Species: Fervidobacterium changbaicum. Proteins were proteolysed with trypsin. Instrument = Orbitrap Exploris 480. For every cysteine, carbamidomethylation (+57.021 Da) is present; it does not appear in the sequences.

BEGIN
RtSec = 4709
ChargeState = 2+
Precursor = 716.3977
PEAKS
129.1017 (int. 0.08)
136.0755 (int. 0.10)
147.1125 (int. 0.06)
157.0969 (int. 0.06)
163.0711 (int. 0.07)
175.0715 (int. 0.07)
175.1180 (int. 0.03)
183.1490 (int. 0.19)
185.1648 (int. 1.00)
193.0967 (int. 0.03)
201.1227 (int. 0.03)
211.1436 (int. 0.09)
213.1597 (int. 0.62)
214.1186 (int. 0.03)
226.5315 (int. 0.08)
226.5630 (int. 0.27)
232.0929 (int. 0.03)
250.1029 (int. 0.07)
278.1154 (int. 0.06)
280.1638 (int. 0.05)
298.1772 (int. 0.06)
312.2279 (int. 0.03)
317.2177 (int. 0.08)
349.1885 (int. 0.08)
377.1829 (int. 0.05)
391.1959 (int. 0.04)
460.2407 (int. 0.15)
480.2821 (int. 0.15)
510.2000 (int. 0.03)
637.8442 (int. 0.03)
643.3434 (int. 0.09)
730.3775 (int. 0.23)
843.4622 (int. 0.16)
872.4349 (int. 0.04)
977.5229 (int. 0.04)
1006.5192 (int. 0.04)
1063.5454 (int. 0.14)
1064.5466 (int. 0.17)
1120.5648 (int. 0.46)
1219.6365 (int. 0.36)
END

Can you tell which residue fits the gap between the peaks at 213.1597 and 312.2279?
Observed 99.0682, residue mass 99.0684, matched to valine (V).

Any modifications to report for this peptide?
No reportable modification.

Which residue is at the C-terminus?
Lysine, K.

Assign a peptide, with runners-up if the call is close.
#1 VIVGGYISYYGLK 99%

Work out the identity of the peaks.
y1-H2O = 129.1017 | Y immonium = 136.0755 | y1 = 147.1125 | int. VG = 157.0969 | a2 = 185.1648 | int. IS = 201.1227 | b2 = 213.1597 | int. VGG = 214.1186 | int. GGY = 278.1154 | b3 = 312.2279 | y3 = 317.2177 | int. VGGY = 377.1829 | int. GGYI = 391.1959 | y4 = 480.2821 | y5 = 643.3434 | y6 = 730.3775 | y7 = 843.4622 | y8 = 1006.5192 | y9 = 1063.5454 | y9 M+1 = 1064.5466 | y10 = 1120.5648 | y11 = 1219.6365